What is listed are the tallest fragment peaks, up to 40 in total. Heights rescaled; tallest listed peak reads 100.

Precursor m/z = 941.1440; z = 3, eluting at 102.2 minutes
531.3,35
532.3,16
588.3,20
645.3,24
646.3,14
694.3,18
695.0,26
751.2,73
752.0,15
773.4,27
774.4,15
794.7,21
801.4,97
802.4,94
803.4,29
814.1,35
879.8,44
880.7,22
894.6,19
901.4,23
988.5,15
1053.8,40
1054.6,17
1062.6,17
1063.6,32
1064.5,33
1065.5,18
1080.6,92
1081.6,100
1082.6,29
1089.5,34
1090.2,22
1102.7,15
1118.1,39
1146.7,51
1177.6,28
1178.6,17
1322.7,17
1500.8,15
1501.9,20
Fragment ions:
m/z 531.3: y(6)
m/z 532.3: y(6) isotope
m/z 588.3: y(7)
m/z 645.3: y(8)
m/z 773.4: y(10)
m/z 774.4: y(10) isotope
m/z 794.7: b(11)^2
m/z 814.1: b(12)-H2O^2
m/z 879.8: b(13)^2
m/z 901.4: y(11)
m/z 1053.8: b(16)^2
m/z 1063.6: b(6)
m/z 1064.5: y(12)
m/z 1065.5: y(12) isotope
m/z 1089.5: b(17)^2
m/z 1177.6: y(13) or b(7)
m/z 1500.8: b(10)
Possible peptides: {"(tmtpro)-ELEQVC(cam)NPIISGLYQGAGGPGPGGF": "90%"}
Modified residues: a TMTpro tag on the N-terminus and carbamidomethylation on C6; Formula: C119[13C]7H194N30[15N]2O39S; Explained intensity: 35%; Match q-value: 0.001; Taxon: Homo sapiens; Neutral mass: 2820.410 Da; Stretches of unproven order: E1-C6, N7-I10, G12-L13, P20-F25

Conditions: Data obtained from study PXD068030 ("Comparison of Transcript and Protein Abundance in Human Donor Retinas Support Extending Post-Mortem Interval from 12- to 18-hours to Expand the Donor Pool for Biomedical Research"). Sample source (organism): Homo sapiens. Sample conditions: material: retina (macular punch inferior to fovea); mixed in multiplex: post-mortem interval 12 h and 18 h, 7 donors; fraction: high pH fraction 27% acetonitrile. Proteolysis: trypsin. Measured on Orbitrap Eclipse (CID). MS2 resolution: low (0.5 m/z tolerance).